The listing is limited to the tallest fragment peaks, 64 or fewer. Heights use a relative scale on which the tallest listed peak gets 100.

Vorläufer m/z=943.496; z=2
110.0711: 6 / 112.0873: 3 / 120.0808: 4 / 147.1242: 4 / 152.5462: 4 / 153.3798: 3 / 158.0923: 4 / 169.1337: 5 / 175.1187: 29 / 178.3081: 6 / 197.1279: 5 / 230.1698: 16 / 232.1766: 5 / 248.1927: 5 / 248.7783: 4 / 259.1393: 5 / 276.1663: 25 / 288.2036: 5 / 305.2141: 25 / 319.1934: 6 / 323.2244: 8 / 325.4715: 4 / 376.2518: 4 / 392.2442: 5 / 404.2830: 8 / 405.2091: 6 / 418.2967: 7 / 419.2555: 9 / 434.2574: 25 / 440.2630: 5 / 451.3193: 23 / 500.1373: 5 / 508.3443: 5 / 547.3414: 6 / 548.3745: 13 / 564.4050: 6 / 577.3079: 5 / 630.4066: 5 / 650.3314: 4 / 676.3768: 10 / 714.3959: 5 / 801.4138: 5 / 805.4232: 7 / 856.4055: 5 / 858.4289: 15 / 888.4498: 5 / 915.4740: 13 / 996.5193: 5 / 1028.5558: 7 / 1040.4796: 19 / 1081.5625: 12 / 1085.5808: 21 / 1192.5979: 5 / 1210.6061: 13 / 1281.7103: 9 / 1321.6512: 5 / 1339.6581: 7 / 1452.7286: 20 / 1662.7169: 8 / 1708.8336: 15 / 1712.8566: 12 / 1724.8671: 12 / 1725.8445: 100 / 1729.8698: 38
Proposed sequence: unassigned

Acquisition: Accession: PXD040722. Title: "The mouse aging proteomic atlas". Sampled organism(s): Mus musculus. Recorded for this sample: strain: C57BL/6J; genotype: wild type; mixed in run: ages 6, 15, 24 and 30 months. The peptides come from proteins digested with trypsin. Instrument for these spectra: Orbitrap Fusion Lumos.